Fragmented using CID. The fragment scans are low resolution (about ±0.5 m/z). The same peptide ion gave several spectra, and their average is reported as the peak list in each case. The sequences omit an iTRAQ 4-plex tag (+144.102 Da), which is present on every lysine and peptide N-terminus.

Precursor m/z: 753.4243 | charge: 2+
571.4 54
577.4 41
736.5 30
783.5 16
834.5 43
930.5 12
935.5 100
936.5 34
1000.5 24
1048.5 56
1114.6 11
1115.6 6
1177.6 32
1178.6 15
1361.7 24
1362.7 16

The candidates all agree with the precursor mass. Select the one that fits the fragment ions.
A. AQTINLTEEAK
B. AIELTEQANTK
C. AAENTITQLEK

The answer is B. Totals of matched b and y ions: 1 for A, 8 for B and 0 for C.

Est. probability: 0.99
Interpreted peaks: 577.4 (y4) | 834.5 (y6) | 935.5 (y7) | 1048.5 (y8) | 1177.6 (y9) | 571.4 (b4) | 1000.5 (b8) | 1114.6 (b9) | 783.5 (b6-H2O) | 936.5 (y7 isotope) | 1115.6 (b9 isotope) | 1178.6 (y9 isotope)